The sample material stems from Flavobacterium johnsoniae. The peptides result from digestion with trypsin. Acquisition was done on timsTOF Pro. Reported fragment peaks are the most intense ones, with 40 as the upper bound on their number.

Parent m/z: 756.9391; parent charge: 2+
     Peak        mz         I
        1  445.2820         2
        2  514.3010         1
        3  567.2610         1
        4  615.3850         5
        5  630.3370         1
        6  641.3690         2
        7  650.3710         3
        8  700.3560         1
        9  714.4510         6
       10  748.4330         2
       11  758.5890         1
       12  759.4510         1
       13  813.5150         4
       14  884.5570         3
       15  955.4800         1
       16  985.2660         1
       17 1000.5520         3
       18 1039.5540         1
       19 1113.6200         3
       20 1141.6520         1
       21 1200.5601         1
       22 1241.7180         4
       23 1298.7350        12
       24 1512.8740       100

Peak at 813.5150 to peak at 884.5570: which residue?
Gap 71.0420: alanine (A), residue mass 71.0371.

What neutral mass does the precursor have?
Using (m/z − 1.00728) × 2, the mass is 1511.864 Da.

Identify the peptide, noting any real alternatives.
TIGKNDAVVGLANIK
Match confidence: near certain, 99%

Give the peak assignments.
m/z 445.28: y(4)
m/z 514.30: b(5)
m/z 615.39: y(6)
m/z 641.37: y(13)-NH3++
m/z 700.36: b(7)
m/z 714.45: y(7)
m/z 748.43: precursor-NH3++
m/z 813.52: y(8)
m/z 884.56: y(9)
m/z 1113.62: y(11)
m/z 1241.72: y(12)
m/z 1298.74: y(13)
m/z 1512.87: precursor

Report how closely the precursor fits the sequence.
The m/z should be 756.9408 in theory, so the error is -2.3 ppm.

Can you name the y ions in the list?
y4, y6, y7, y8, y9, y11, y12 and y13.